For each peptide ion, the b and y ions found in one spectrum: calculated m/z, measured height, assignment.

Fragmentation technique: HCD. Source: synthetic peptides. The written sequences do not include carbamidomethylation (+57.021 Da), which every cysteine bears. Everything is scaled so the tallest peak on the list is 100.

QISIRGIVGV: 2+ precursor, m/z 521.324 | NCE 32
118.086/12 [y1]
175.108/39 [y2]
242.150/6 [b2]
274.176/8 [y3]
328.198/1 [b6²⁺]
329.182/1 [b3]
384.740/1 [b7²⁺]
462.785/10 [b9²⁺]
600.383/7 [y6]
655.389/2 [b6]
713.467/7 [y7]
768.473/10 [b7]
800.499/100 [y8]
867.541/10 [b8]
913.583/7 [y9]
924.562/5 [b9]

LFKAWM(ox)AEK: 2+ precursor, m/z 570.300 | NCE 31
147.113/19 [y1]
261.160/18 [b2]
347.193/11 [y3]
389.255/5 [b3]
440.223/76 [y7²⁺]
460.292/18 [b4]
494.228/10 [y4]
497.247/1 [b8²⁺]
513.758/51 [y8²⁺]
680.307/35 [y5]
751.344/100 [y6]
879.439/83 [y7]
993.486/7 [b8]
1026.508/16 [y8]

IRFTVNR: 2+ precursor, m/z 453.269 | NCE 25
175.119/41 [y1]
270.192/22 [b2]
388.230/43 [y3]
396.727/8 [y6²⁺]
489.278/21 [y4]
518.309/9 [b4]
617.377/24 [b5]
636.346/100 [y5]
731.420/52 [b6]

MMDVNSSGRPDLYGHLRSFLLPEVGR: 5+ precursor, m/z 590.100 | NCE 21
232.140/2 [y2]
263.088/22 [b2]
279.156/100 [y5²⁺]
331.209/8 [y3]
335.698/3 [y6²⁺]
378.115/7 [b3]
460.251/7 [y4]
475.277/1 [y12³⁺]
477.184/1 [b4]
494.284/1 [y13³⁺]
548.639/1 [y14³⁺]
554.245/1 [b15³⁺]
557.304/78 [y5]
586.333/6 [y15³⁺]
595.750/1 [b11²⁺]
652.292/1 [b12²⁺]
670.388/1 [y6]
712.412/1 [y12²⁺]
722.007/5 [b19³⁺]
728.068/2 [y19³⁺]
740.923/2 [y13²⁺]
757.078/5 [y20³⁺]
759.702/32 [b20³⁺]
786.089/7 [y21³⁺]
797.396/23 [b21³⁺]
824.103/20 [y22³⁺]
857.126/3 [y23³⁺]
895.468/3 [y24³⁺]
1082.507/1 [b19²⁺]
1139.049/3 [b20²⁺]

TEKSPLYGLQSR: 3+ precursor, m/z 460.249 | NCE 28
175.119/16 [y1]
231.098/6 [b2]
252.150/6 [y4²⁺]
262.151/12 [y2]
272.142/17 [b5²⁺]
328.684/5 [b6²⁺]
362.193/17 [y6²⁺]
390.210/45 [y3]
446.225/22 [b4]
503.294/22 [y4]
543.277/19 [b5]
560.315/100 [y5]
574.825/9 [y10²⁺]
656.361/35 [b6]
723.378/58 [y6]
876.446/10 [b8]